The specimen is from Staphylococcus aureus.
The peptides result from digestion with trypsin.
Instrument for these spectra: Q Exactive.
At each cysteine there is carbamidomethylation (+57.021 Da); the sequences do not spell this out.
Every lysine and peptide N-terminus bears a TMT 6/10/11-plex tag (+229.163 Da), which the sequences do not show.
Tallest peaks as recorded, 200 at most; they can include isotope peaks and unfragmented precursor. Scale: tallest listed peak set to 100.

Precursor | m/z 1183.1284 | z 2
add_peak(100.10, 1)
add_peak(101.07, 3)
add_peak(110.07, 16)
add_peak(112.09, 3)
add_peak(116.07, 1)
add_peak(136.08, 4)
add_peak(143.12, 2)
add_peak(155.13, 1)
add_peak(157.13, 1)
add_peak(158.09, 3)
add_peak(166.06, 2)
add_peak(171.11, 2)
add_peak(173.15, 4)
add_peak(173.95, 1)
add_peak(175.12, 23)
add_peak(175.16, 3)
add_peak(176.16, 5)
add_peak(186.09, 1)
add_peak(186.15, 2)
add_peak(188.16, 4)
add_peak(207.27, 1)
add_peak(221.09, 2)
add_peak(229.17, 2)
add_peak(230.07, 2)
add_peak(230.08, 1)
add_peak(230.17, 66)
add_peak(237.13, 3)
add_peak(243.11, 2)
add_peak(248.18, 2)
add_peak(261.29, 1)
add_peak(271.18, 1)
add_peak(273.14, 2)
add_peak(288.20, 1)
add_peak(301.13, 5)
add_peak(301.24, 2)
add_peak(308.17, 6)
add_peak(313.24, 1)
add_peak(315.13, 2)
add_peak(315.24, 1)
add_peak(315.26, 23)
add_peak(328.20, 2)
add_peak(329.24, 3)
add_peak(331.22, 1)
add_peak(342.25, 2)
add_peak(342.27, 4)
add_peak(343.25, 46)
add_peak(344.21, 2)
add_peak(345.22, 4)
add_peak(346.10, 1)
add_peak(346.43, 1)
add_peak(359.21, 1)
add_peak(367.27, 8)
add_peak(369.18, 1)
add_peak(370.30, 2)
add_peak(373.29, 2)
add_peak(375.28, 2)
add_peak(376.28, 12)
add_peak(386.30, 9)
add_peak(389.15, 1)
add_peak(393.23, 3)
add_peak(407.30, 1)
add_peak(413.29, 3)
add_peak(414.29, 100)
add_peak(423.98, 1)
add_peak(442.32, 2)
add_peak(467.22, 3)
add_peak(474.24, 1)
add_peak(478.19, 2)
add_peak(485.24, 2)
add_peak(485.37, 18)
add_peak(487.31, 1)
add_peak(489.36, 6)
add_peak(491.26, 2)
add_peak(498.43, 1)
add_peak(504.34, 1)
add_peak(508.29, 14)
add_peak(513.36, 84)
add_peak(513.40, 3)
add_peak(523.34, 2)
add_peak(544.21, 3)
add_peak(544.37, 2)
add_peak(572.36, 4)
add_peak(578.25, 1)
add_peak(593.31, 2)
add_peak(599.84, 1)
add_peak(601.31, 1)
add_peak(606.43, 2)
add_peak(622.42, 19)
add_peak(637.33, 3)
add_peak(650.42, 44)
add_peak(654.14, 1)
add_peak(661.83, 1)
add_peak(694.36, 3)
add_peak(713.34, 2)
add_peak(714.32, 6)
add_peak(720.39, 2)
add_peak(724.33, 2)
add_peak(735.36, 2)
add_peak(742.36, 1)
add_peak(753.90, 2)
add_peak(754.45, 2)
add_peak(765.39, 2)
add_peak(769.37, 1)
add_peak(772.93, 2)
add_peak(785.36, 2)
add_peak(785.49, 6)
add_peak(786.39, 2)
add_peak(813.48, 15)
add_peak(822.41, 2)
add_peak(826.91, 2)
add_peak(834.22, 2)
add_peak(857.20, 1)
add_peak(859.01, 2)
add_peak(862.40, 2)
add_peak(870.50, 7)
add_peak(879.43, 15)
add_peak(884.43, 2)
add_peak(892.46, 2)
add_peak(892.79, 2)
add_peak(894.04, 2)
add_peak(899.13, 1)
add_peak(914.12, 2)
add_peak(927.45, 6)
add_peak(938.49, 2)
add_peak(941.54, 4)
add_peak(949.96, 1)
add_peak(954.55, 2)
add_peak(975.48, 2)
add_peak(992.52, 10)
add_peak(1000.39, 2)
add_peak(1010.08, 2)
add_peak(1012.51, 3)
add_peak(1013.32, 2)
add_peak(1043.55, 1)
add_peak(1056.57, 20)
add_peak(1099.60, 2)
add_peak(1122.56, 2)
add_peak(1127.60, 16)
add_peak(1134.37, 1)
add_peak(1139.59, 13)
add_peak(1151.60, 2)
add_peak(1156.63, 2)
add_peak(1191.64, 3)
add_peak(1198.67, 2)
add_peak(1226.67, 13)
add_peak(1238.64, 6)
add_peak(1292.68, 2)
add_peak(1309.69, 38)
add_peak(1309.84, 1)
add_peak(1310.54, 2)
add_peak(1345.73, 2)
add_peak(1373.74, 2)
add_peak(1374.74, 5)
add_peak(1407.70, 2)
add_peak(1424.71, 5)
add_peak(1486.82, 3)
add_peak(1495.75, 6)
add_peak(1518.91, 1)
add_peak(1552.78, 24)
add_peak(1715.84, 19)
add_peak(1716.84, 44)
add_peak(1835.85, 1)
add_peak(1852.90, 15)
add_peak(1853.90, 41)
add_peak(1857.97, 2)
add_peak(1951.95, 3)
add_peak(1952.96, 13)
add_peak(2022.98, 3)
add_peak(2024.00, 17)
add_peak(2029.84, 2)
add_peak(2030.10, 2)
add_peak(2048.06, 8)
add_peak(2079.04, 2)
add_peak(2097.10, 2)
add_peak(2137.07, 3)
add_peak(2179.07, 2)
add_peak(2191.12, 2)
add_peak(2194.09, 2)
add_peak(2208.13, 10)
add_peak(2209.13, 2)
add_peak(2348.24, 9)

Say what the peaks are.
[(175.12, "y1 +R"), (288.20, "y2 +L"), (345.22, "y3 +G"), (508.29, "y4 +Y"), (637.33, "y5 +E"), (765.39, "y6 +Q"), (822.41, "y7 +G"), (879.43, "y8 +G"), (992.52, "y9 +L"), (1139.59, "y10 +F"), (1238.64, "y11 +V"), (1309.69, "y12 +A"), (1424.71, "y13 +D"), (1495.75, "y14 +A"), (1552.78, "y15 +G"), (1715.84, "y16 +Y"), (1852.90, "y17 +H"), (1951.95, "y18 +V"), (343.25, "b1 +I"), (414.29, "b2 +A"), (513.36, "b3 +V"), (650.42, "b4 +H"), (813.48, "b5 +Y"), (870.50, "b6 +G"), (941.54, "b7 +A"), (1056.57, "b8 +D"), (1127.60, "b9 +A"), (1226.67, "b10 +V"), (1373.74, "b11 +F"), (1486.82, "b12 +L"), (1857.97, "b16"), (158.09, "y1-NH3"), (271.18, "y2-NH3"), (328.20, "y3-NH3"), (491.26, "y4-NH3"), (862.40, "y8-NH3"), (1122.56, "y10-NH3"), (1407.70, "y13-NH3"), (315.26, "a1"), (386.30, "a2"), (485.37, "a3"), (622.42, "a4"), (785.49, "a5"), (1099.60, "a9"), (143.12, "int(AV-CO)"), (171.11, "int(AV)"), (186.09, "int(GQ)"), (221.09, "int(YG)"), (237.13, "int(VH)"), (243.11, "int(GGQ)"), (273.14, "int(HY-CO)"), (301.13, "int(HY)"), (308.17, "int(AVH)"), (315.13, "int(GQE)"), (478.19, "int(GQEY)"), (101.07, "imm Q"), (110.07, "imm H"), (112.09, "imm R-NH3"), (136.08, "imm Y"), (230.17, "whole tag")]

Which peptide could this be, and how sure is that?
IAVHYGADAVFLGGQEYGLR - very high

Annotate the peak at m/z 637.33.
What appears at m/z 637.33 is y5, namely the last 5 residues (EYGLR), charge 1+.

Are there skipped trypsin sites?
Missed sites: 0.

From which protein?
U32 family peptidase (G0X02_09340, A0A6G4IW88), residues 32 to 51; number of other genes with the same peptide: 3.

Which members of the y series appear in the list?
y1, y2, y3, y4, y5, y6, y7, y8, y9, y10, y11, y12, y13, y14, y15, y16, y17 and y18.